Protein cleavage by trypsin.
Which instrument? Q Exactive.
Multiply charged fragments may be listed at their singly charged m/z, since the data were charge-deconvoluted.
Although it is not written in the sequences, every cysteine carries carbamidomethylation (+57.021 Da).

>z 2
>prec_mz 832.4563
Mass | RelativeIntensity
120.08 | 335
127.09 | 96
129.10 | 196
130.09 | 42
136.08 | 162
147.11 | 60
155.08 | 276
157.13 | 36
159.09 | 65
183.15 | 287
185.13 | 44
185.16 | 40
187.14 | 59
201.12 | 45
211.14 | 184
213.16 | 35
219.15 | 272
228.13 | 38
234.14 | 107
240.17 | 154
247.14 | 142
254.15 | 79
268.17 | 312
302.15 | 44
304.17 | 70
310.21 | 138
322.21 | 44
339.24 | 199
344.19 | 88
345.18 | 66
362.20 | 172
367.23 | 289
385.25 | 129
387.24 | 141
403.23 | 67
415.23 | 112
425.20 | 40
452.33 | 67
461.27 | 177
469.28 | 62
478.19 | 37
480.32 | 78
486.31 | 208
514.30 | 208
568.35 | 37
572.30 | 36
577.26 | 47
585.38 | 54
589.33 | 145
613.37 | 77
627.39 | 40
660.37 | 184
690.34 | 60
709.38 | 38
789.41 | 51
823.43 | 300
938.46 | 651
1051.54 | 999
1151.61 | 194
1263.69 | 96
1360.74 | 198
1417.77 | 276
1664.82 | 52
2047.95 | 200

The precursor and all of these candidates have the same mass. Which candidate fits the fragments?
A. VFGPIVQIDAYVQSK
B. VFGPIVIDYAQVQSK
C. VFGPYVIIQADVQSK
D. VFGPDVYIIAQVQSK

B
The matched b and y ions number 13 for A, 16 for B, 10 for C and 12 for D.

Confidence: high, 99%
Matched peaks:
  120.08 imm F
  127.09 internal-GP-28
  129.10 y1-18
  130.09 y1-17
  136.08 imm Y
  147.11 y1
  155.08 internal-GP
  183.15 internal-PI-28
  185.16 internal-IV-28
  211.14 internal-PI
  213.16 internal-IV
  219.15 a2
  228.13 internal-QV
  234.14 y2
  247.14 b2
  268.17 internal-GPI
  302.15 internal-FGP
  304.17 b3
  310.21 internal-PIV
  344.19 y3-18
  345.18 y3-17
  362.20 y3
  367.23 internal-GPIV
  415.23 internal-FGPI
  461.27 y4
  478.19 internal-DYAQ
  486.31 a5
  514.30 b5
  572.30 y5-17
  585.38 a6
  589.33 y5
  613.37 b6
  660.37 y6
  823.43 y7
  938.46 y8
  1051.54 y9
  1263.69 y11
  1360.74 y12
  1417.77 y13